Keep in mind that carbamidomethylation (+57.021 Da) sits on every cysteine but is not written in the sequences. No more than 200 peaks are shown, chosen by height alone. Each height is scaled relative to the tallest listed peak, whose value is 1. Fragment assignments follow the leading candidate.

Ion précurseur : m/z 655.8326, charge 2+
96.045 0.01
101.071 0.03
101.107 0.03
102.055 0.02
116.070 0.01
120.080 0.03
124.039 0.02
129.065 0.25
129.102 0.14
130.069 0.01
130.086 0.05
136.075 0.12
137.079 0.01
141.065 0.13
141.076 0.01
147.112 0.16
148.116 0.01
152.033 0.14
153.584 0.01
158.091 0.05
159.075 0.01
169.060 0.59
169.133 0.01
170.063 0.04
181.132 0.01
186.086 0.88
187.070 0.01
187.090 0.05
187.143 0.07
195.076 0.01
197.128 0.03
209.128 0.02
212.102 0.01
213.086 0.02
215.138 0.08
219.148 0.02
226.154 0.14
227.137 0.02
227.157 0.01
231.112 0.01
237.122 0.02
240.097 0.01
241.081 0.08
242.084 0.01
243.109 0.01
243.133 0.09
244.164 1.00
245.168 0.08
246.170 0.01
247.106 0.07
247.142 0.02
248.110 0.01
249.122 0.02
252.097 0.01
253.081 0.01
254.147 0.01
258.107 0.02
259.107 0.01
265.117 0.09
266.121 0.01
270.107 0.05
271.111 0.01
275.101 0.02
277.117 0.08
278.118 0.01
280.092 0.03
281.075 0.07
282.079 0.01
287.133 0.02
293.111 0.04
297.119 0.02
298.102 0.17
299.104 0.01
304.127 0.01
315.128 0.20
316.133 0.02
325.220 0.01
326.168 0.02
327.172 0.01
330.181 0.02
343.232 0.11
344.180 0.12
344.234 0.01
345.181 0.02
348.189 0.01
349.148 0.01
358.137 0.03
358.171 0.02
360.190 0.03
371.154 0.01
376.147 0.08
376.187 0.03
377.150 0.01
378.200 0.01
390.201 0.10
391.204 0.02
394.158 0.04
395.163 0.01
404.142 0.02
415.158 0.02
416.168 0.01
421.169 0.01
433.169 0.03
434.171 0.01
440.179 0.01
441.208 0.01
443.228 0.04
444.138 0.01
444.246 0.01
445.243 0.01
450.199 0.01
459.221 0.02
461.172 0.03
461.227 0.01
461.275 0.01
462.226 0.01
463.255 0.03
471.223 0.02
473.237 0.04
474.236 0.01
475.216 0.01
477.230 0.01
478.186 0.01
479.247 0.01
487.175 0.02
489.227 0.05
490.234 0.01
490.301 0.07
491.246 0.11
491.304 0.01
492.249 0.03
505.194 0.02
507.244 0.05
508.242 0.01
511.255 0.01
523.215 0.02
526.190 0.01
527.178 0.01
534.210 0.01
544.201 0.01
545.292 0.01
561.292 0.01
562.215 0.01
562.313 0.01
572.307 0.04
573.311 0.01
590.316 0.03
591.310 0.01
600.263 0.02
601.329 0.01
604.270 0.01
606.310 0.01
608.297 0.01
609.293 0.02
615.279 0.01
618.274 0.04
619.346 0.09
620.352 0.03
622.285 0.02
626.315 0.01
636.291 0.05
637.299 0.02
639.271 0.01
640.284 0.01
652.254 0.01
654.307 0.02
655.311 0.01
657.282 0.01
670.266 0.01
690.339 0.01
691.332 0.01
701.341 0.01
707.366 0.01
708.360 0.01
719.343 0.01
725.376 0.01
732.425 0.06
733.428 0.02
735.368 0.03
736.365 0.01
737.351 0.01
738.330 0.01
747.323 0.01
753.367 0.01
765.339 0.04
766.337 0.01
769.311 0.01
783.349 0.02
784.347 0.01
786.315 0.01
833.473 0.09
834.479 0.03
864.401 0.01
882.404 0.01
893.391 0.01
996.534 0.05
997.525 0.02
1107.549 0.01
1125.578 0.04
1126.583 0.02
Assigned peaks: 101.071 (imm. Q), 101.107 (imm. K), 102.055 (imm. E), 120.080 (imm. F), 129.102 (y1-H2O), 130.086 (y1-NH3), 136.075 (imm. Y), 137.079 (imm. Y isotope), 147.112 (y1), 148.116 (y1 isotope), 158.091 (a2), 169.060 (b2-NH3), 169.133 (internal VP-CO), 170.063 (b2-NH3 isotope), 186.086 (b2), 187.090 (b2 isotope), 187.143 (internal TI-CO), 197.128 (internal VP), 215.138 (internal TI), 219.148 (internal FV-CO), 226.154 (y2-H2O), 227.137 (y2-NH3), 227.157 (y2-H2O isotope), 237.122 (internal YT-CO), 240.097 (internal QE-H2O), 243.133 (internal IE), 244.164 (y2), 245.168 (y2 isotope), 246.170 (y2 2nd isotope), 247.106 (internal YT-H2O), 247.142 (internal FV), 248.110 (internal YT-H2O isotope), 249.122 (internal EF-CO), 258.107 (internal QE), 259.107 (internal EF-H2O), 265.117 (internal YT), 266.121 (internal YT isotope), 275.101 (internal EY-H2O), 277.117 (internal EF), 278.118 (internal EF isotope), 287.133 (a3), 293.111 (internal EY), 297.119 (b3-H2O), 298.102 (b3-NH3), 299.104 (b3-NH3 isotope), 315.128 (b3), 316.133 (b3 isotope), 325.220 (y3-H2O), 326.168 (internal TIE-H2O), 327.172 (internal TIE-H2O isotope), 343.232 (y3), 344.180 (internal TIE), 344.234 (y3 isotope), 345.181 (internal TIE isotope), 360.190 (internal YTI-H2O), 376.147 (internal EYT-H2O), 376.187 (internal EFV), 377.150 (internal EYT-H2O isotope), 378.200 (internal YTI), 390.201 (internal IEF), 391.204 (internal IEF isotope), 394.158 (internal EYT), 395.163 (internal EYT isotope), 421.169 (internal QEY), 450.199 (a4), 473.237 (internal EFVP), 474.236 (internal EFVP isotope), 478.186 (b4), 490.301 (y4), 491.246 (internal TIEF), 491.304 (y4 isotope), 492.249 (internal TIEF isotope), 507.244 (internal EYTI), 508.242 (internal EYTI isotope), 562.215 (b5-NH3), 601.329 (y5-H2O), 619.346 (y5), 620.352 (y5 isotope), 732.425 (y6), 733.428 (y6 isotope), 833.473 (y7), 834.479 (y7 isotope), 996.534 (y8), 1125.578 (y9), 1126.583 (y9 isotope)
Leading candidate: GQEYTIEFVPK
Certainty: 99%
Modifications: none; Theoretical neutral mass: 1309.6554 Da; Intensity explained: 73%; Backbone bonds with an ion: 9 of 10; Protein match: Nitrogen regulatory protein PII (glnB, A0A0K2G9Q0); Species: Nitrospira moscoviensis

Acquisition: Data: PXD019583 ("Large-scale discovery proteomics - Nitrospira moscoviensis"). Species: Nitrospira moscoviensis. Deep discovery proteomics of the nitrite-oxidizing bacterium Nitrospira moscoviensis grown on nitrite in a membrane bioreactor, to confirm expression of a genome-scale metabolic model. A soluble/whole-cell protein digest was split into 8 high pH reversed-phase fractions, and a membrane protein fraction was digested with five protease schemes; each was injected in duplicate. Sample conditions: run type: fraction series; strain: M-1; genome: NZ_CP011801.1; material: cells; medium: NOB mineral salts medium with nitrite; setting: membrane bioreactor, steady state; extract: soluble protein fraction, high pH reversed-phase fractionated; fraction: high pH fraction 3. Cleavage enzyme: trypsin. Acquisition instrument: Q Exactive.